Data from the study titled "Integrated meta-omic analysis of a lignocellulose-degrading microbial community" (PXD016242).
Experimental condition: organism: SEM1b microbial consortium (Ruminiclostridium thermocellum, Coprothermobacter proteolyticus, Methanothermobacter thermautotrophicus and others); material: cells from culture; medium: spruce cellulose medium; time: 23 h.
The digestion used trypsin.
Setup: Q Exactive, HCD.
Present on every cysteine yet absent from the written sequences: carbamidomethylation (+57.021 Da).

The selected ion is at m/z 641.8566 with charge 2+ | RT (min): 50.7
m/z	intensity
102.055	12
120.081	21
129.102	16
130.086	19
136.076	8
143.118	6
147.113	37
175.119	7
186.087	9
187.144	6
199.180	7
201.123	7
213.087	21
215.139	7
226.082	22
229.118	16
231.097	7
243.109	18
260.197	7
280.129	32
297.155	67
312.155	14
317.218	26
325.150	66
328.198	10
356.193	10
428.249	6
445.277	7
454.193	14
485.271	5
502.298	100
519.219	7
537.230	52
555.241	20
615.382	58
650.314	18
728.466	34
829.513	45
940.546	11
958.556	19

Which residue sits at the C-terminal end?
Lysine, written K.

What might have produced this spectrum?
(pyro)-QNVETLIGQGIK
Match confidence: confident, 99%

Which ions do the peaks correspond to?
y(5) (502.30); a(3) (297.16); b(3) (325.15); y(6) (615.38); b(5)-18 (537.23); y(8) (829.51); y(1) (147.11); y(7) (728.47); y(3) (317.22); b(2) (226.08); internal-ET-18 (213.09); b(5) (555.24); y(9) (958.56); y(1)-17 (130.09); b(6)-18 (650.31); internal-GQG (243.11); y(1)-18 (129.10); internal-VE (229.12); b(4) (454.19); Imm-E (102.06); y(9)-18 (940.55); internal-IGQG (356.19); internal-GQ (186.09); y(2) (260.20); y(4) (445.28); internal-VE-28 (201.12); internal-ET (231.10); internal-TL (215.14); internal-TL-28 (187.14); y(4)-17 (428.25); y(5)-17 (485.27)

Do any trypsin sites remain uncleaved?
No missed sites.